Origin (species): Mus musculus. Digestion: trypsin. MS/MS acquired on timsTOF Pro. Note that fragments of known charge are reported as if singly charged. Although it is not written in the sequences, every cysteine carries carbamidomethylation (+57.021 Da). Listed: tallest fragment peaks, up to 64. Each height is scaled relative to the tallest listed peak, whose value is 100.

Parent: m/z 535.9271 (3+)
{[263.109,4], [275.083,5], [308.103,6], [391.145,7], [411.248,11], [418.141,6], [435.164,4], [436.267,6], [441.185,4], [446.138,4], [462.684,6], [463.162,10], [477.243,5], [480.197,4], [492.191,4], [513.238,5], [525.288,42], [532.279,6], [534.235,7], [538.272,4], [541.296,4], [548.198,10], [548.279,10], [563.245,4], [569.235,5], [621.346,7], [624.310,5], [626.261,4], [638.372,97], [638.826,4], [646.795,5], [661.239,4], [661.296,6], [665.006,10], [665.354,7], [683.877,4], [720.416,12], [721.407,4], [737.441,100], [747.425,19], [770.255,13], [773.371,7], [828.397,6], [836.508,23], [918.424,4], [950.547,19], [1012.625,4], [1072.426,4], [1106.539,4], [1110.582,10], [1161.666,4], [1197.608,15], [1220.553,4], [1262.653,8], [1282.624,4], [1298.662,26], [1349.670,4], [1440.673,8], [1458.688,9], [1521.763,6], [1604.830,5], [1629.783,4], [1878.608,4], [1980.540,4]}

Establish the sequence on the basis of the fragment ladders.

Since the precursor at m/z 535.9271 has charge 3+, its neutral mass is 1604.759 Da.

y series, C-terminal end first, starting from the mass of water plus a proton (19.018):
y? 411.248: +392.230 = an open gap
y? 525.288: +114.040 = N
y? 638.372: +113.084 = L/I
y? 737.441: +99.069 = V
y? 836.508: +99.067 = V
y? 950.547: +114.039 = N
y? 1110.582: +160.035 = C(+57.02)
y? 1197.608: +87.026 = S
y? 1298.662: +101.054 = T
y? 1458.688: +160.026 = C(+57.02)
Delta (MH+ - last y): 147.08 = F

For the b series, read from the N-terminus and start from a proton (1.007):
b2 308.103: +307.096 = a gap that fits C(+57.02) + F (order open)
b? 770.255: +462.152 = an open gap

That gives FCTSCNVVLN<gap 392.230>; these steps do not settle the rest. Any L could be I.

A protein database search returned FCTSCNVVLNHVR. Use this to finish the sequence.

- HVR: calculated 392.228, observed 392.230
The whole peptide comes to 1604.755 Da, against 1604.759 measured.

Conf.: confident
Explained peaks: {"y3+": 411.25, "y4+": 525.29, "y5+": 638.37, "y6+": 737.44, "y7+": 836.51, "y8+": 950.55, "y9+": 1110.58, "y10+": 1197.61, "y11+": 1298.66, "y12+": 1458.69, "b2+": 308.10, "b6+": 770.26, "y5-NH3+": 621.35, "y6-NH3+": 720.42, "y12-H2O+": 1440.67, "b3-H2O+": 391.15, "TSCN internal": 463.16}